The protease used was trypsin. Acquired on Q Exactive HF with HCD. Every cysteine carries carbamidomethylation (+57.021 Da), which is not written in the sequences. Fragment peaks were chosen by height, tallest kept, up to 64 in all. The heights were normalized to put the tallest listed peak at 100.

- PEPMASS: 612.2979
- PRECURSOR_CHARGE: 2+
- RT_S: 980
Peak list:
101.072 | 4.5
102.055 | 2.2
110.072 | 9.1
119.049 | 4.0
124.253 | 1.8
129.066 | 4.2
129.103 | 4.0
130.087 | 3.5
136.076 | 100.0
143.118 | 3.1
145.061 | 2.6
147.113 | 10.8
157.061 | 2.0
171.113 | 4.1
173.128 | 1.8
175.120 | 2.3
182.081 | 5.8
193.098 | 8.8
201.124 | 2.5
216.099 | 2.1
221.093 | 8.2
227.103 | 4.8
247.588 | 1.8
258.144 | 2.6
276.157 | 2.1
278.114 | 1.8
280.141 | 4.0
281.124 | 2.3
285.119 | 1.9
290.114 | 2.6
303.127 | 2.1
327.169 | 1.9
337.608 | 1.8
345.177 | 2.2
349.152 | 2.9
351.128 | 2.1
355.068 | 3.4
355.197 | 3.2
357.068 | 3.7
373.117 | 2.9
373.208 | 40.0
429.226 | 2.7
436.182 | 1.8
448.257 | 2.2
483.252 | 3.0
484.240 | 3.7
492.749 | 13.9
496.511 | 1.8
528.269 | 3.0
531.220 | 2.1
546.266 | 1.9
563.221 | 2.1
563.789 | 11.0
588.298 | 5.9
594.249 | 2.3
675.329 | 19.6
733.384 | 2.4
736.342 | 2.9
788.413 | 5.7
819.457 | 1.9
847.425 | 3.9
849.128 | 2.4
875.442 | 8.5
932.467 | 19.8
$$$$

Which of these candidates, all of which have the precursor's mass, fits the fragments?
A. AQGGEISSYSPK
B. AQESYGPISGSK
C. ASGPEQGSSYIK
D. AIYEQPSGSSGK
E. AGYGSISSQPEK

The answer is E.

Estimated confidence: 0.99
Fragment assignments: 136.08: immonium Y, 373.21: y3, 932.47: y9, 675.33: y6, 147.11: y1, 193.10: int. GY-CO, 875.44: y8, 221.09: int. GY, 588.30: y5, 788.41: y7, 227.10: int. PE, 101.07: a2, 129.07: b2, 129.10: y1-H2O, 484.24: y4-NH3, 130.09: y1-NH3, 355.20: y3-H2O, 483.25: y4-H2O, 349.15: b4, 429.23: y8-H2O 2+, 145.06: int. GS, 258.14: y2-H2O, 201.12: int. SI, 102.06: immonium E, 345.18: int. GSIS, 216.10: int. SQ, 303.13: int. SSQ, 276.16: y2, 285.12: int. SSQ-H2O, 173.13: int. SI-CO, 436.18: b5, 278.11: int. GYG